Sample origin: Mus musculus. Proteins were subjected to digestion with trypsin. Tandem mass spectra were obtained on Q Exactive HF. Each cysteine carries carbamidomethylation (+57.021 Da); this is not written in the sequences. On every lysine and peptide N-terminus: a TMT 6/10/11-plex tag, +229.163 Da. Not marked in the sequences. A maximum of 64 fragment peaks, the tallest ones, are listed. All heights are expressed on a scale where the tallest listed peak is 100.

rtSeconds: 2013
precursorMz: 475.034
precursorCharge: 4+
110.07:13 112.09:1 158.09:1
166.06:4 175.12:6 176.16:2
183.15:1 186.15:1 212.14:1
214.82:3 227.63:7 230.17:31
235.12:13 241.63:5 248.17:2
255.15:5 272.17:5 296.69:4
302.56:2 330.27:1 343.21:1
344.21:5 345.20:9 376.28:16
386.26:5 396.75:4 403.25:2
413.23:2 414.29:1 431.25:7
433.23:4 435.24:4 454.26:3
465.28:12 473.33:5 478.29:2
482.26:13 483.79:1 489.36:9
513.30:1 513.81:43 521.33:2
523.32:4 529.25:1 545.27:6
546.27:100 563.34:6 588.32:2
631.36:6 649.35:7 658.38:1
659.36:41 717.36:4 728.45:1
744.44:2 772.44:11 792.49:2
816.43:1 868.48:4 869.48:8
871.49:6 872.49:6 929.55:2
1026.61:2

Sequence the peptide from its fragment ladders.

The precursor at m/z 475.034, charge 4+, has a neutral mass of 1896.107 Da.

y series from the C-terminal end, starting value H2O + H+ (19.018):
y1 175.12: +156.10 = R
y2 272.17: +97.05 = P
y3 435.24: +163.07 = Y
y4 792.49: +357.25 = K(+229.16)
y5 929.55: +137.06 = H
y6 1026.61: +97.06 = P
The last y ion falls 870.50 short of MH+, which corresponds to a gap of unknown composition

Reading the b ions from the N-terminus, with a proton (1.007) as the start:
b1 344.21: +343.20 = N with the terminal +229.16
b2 431.25: +87.04 = S
b3 546.27: +115.02 = D
b4 659.36: +113.09 = L/I
b5 772.44: +113.08 = L/I

Joining the ladders at b 772.44 and y 1026.61: 99.07 = V

The spectrum is assigned to NSDIIVPHKYPR, calculated mass 1896.099 Da. Caveat: nothing in these steps tells L from I.

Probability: 0.99
Annotated peaks: b3 at 546.27; y6^2+ at 513.81; b4 at 659.36; intact tag at 230.17; imm. H at 110.07; internal PH at 235.12; y5^2+ at 465.28; b5 at 772.44; b2 at 431.25; y1 at 175.12; y7^2+ at 563.34; a4 at 631.36; y2 at 272.17; b1 at 344.21; y2-NH3 at 255.15; y3 at 435.24; y4^2+ at 396.75; y5 at 929.55; a5 at 744.44; b2-H2O at 413.23; y4 at 792.49; a2 at 403.25; internal KY at 521.33; y6 at 1026.61; y1-NH3 at 158.09; b3-NH3 at 529.25; imm. R-NH3 at 112.09